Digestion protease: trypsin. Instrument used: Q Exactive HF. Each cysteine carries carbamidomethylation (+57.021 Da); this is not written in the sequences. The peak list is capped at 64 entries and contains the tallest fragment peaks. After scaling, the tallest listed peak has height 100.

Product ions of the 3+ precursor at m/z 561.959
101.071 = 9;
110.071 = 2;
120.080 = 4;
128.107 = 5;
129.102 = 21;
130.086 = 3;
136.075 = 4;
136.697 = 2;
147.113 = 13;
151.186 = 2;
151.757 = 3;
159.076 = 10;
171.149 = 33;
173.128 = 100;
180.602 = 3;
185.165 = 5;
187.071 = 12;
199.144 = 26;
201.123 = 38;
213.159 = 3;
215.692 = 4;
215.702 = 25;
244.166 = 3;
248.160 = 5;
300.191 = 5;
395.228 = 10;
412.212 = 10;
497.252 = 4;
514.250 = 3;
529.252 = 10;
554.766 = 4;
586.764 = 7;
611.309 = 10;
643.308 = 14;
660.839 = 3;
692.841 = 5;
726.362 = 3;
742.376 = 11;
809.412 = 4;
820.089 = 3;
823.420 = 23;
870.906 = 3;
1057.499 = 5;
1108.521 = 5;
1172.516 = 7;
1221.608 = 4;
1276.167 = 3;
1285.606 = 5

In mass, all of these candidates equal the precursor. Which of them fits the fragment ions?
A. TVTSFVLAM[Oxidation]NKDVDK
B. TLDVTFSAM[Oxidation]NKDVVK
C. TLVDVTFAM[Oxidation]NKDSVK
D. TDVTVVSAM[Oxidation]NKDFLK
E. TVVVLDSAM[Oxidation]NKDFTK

(E)

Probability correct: 0.99
Identified fragments: 120.080: immonium F; 129.102: y1-H2O; 130.086: y1-NH3; 147.113: y1; 159.076: int. SA; 171.149: int. VV-CO; 173.128: a2; 185.165: int. VL-CO; 199.144: int. VV; 201.123: b2; 213.159: int. VL; 248.160: y2; 300.191: b3; 395.228: y3; 497.252: y9-CH4SO++; 529.252: y9++; 554.766: y10-CH4SO++; 586.764: y10++; 611.309: y11-CH4SO++; 643.308: y11++; 660.839: y12-CH4SO++; 692.841: y12++; 742.376: y13++; 1057.499: y9; 1108.521: y10-CH4SO; 1172.516: y10; 1221.608: y11-CH4SO; 1285.606: y11